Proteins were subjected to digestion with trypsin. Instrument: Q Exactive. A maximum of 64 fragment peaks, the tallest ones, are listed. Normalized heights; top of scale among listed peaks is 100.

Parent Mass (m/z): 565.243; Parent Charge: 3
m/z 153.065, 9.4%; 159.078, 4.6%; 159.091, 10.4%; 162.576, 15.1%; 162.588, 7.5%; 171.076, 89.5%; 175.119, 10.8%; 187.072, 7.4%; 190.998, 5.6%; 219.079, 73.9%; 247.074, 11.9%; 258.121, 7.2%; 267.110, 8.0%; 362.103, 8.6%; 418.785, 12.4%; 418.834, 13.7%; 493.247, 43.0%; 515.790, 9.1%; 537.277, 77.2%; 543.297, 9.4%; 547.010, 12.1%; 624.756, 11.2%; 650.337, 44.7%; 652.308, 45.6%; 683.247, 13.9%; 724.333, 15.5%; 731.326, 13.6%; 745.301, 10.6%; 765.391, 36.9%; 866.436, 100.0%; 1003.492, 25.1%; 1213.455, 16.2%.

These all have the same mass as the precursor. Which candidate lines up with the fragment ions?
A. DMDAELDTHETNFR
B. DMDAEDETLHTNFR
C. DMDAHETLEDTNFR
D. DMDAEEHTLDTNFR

The answer is D, DMDAEEHTLDTNFR. In terms of matched b and y ions, the counts are 5 for A, 5 for B, 6 for C and 9 for D.

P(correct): 99%
Peak identities: 866.436: y7, 537.277: y4, 219.079: a2, 652.308: y5, 493.247: y8-H2O++, 765.391: y6, 1003.492: y8, 724.333: y12++, 247.074: b2, 175.119: y1, 362.103: b3, 267.110: internal-EH, 187.072: internal-DA, 159.078: internal-DA-CO